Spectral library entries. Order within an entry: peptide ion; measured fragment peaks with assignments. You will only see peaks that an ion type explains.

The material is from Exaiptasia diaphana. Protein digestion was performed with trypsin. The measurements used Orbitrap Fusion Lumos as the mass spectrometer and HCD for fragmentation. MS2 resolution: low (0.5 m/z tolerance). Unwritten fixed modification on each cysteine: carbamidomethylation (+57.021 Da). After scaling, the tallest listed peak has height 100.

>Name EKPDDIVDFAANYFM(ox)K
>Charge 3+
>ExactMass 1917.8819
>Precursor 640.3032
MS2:
120.13;100 Imm-F
129.06;50 y1-H2O
136.05;42 Imm-Y
147.12;25 y1
240.08;26 b2-H2O
258.10;18 b2
294.15;21 y2
441.20;36 y3
585.20;22 b5
601.13;20 b11^2
604.11;28 y4
634.27;18 precursor-H2O^3
680.20;32 b6-H2O
698.24;37 b6
699.30;21 b6 13C
718.18;31 y5
725.27;27 y12^2
779.35;24 b7-H2O
789.22;54 y6
790.34;26 y6 13C
797.38;23 b7
860.30;29 y7
861.32;21 y7 13C
894.37;20 b8-H2O
895.38;21 y15^2
912.33;43 b8
913.33;24 b8 13C
1122.35;19 y9
Estimated confidence: high, 99%

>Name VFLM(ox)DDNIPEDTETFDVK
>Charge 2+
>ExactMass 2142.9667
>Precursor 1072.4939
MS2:
120.00;9 Imm-F
147.02;8 y1
219.10;10 a2
246.11;6 y2
247.11;22 b2
342.05;7 b3-H2O
360.12;12 b3
491.14;7 y4-NH3
507.20;7 b4
508.15;9 y4
609.27;15 y5
610.19;6 y5 13C
737.17;6 b6
738.19;6 y6
833.33;5 b7-H2O
839.25;12 y7
851.19;11 b7
852.32;5 b7 13C
954.29;8 y8
964.31;13 b8
965.35;6 b8 13C
1162.33;12 y10-H2O or a10
1180.37;100 y10
1181.38;47 y10 13C
Estimated confidence: high, 99%